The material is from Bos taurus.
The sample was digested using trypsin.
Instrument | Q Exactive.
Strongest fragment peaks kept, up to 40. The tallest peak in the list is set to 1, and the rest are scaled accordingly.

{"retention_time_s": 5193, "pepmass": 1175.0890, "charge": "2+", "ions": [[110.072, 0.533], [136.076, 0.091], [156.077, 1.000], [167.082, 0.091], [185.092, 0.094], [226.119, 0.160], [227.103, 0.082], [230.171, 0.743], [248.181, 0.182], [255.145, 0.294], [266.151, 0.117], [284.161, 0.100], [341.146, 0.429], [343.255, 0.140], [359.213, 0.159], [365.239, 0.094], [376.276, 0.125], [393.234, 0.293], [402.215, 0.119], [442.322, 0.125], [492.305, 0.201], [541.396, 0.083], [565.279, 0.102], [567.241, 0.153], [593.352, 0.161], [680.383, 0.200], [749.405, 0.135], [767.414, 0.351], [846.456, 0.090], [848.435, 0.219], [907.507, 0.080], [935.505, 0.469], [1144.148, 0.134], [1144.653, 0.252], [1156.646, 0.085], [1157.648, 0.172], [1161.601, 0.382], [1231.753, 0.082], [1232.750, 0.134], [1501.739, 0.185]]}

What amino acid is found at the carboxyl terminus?
Histidine, symbol H.

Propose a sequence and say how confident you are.
1. [TMT6plex]-YVTSSPAPEPQDPSVYFVH [99%]

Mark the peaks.
110.072 = imm(H); 136.076 = imm(Y); 156.077 = y1; 167.082 = internal-SP-H2O; 185.092 = internal-SP; 226.119 = internal-PQ; 227.103 = internal-PE; 230.171 = cleaved tag; 255.145 = y2; 266.151 = internal-PAP; 284.161 = internal-PSV; 341.146 = internal-PQD; 365.239 = a1; 393.234 = b1; 402.215 = y3; 492.305 = b2; 565.279 = y4; 567.241 = internal-PEPQD; 593.352 = b3; 680.383 = b4; 749.405 = b5-H2O; 767.414 = b5; 846.456 = b6-H2O; 848.435 = y7; 907.507 = a7; 935.505 = b7; 1161.601 = b9; 1501.739 = b12

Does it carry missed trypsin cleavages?
None.

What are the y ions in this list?
y1, y2, y3, y4 and y7.

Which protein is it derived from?
Ig-like domain-containing protein (G5E5T5), residues 432 to 450; the same sequence is also encoded elsewhere (other genes: 3).

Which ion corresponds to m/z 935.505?
Peak at m/z 935.505, assigned b7: the first 7 residues (YVTSSPA), charge 1+.